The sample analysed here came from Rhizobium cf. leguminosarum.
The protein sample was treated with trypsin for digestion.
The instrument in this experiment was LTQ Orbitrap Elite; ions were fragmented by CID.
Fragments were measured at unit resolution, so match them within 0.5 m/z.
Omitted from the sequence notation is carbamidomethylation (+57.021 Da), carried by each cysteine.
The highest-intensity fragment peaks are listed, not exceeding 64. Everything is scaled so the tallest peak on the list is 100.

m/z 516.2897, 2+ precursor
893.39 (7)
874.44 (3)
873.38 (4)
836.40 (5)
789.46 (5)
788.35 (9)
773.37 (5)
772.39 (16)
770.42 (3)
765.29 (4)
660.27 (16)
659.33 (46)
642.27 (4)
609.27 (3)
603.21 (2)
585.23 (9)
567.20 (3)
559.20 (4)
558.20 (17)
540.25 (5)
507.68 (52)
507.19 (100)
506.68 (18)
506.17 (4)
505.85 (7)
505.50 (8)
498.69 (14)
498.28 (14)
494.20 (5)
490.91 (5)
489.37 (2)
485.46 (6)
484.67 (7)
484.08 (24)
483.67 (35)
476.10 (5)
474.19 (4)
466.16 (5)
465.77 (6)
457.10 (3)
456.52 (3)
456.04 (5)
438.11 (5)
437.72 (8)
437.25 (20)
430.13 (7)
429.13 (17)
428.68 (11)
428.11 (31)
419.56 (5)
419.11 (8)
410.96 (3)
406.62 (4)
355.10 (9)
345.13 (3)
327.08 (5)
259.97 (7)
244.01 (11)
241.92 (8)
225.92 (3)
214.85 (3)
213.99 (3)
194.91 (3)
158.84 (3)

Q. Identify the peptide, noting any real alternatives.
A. TGTLTEGKPK
Assignment confidence: 0.99

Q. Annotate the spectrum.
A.
244.01 y2
259.97 b3
345.13 a4
355.10 b4-H2O
437.25 y8 2+
474.19 b5
507.19 prec-H2O 2+
540.25 y5-H2O
558.20 y5
559.20 y5 isotope
585.23 b6-H2O
603.21 b6
659.33 y6
660.27 b7
770.42 b8-H2O
772.39 y7
773.37 y7 isotope
788.35 b8
789.46 b8 isotope
873.38 y8
874.44 y8 isotope